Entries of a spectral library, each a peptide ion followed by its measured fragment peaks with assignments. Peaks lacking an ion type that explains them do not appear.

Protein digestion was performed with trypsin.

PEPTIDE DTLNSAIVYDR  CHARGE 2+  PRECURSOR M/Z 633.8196
1050.5591   21 <y9>
937.4754   100 <y8>
920.4515   28 <y8-NH3>
823.4332   59 <y7>
736.3977   40 <y6>
665.3622   48 <y5>
552.2790   46 <y4>
453.2103   17 <y3>
312.1567   15 <b3-H2O>
290.1484   8 <y2>
273.1206   7 <y2-NH3>
189.0870   25 <a2>
136.0754   24 <imm(Y)>
Est. probability: 0.99

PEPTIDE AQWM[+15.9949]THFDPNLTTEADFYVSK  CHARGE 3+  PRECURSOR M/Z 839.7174
1357.6038   31 <b11>
1244.5154   55 <b10>
1160.5431   48 <y10>
1059.4989   56 <y9>
1033.4180   47 <b8>
969.4157   16 <b8-CH4SO>
958.4495   34 <y8>
918.3927   12 <b7>
829.4108   48 <y7>
811.3955   9 <y7-H2O>
758.3689   32 <y6>
643.3488   20 <y5>
496.2707   19 <y4>
386.1810   7 <b3>
234.1438   26 <y2>
200.1061   39 <b2>
136.0755   35 <imm(Y)>
129.1015   100 <y1-H2O>
120.0804   37 <imm(F)>
110.0707   14 <imm(H)>
Est. probability: 0.99

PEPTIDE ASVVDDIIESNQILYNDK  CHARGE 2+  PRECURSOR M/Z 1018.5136
1679.8146   29 <y14>
1662.7903   5 <y14-NH3>
1564.7906   17 <y13>
1449.7616   18 <y12>
1384.6880   3 <b13>
1336.6744   100 <y11>
1319.6531   9 <y11-NH3>
1271.6178   7 <b12>
1223.5913   93 <y10>
1206.5737   15 <y10-NH3>
1094.5471   57 <y9>
1077.5186   6 <y9-NH3>
1007.5157   18 <y8>
942.4777   5 <b9>
893.4717   9 <y7>
876.4493   4 <y7-NH3>
813.4382   7 <b8>
795.4243   5 <b8-H2O>
765.4141   18 <y6>
700.3508   19 <b7>
682.3413   17 <b7-H2O>
672.3572   10 <a7>
652.3301   55 <y5>
635.3077   4 <y5-NH3>
587.2673   28 <b6>
569.2558   14 <b6-H2O>
539.2453   54 <y4>
472.2415   6 <b5>
457.2283   4 <DDII internal>
454.2324   4 <b5-H2O>
429.1975   7 <VVDD internal>
376.1829   30 <y3>
357.2132   14 <b4>
344.1459   6 <DDI internal>
330.1398   17 <SNQ internal>
314.1707   5 <VVD internal>
262.1400   12 <y2>
258.1451   21 <b3>
240.1345   59 <b3-H2O>
187.1077   3 <SV internal>
147.1125   7 <y1>
Est. probability: 0.99

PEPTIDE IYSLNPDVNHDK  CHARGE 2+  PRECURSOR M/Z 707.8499
1138.5446   47 <y10>
1051.5143   16 <y9>
938.4333   47 <y8>
921.4058   15 <y8-NH3>
824.3911   100 <y7>
807.3692   19 <y7-NH3>
678.2847   12 <PDVNHD internal>
612.3145   18 <y5>
513.2434   14 <y4>
399.2000   12 <y3>
364.1877   18 <b3>
346.1729   27 <b3-H2O>
277.1532   25 <b2>
244.1328   34 <y2-H2O>
136.0761   47 <imm(Y)>
110.0710   86 <imm(H)>
Est. probability: 0.99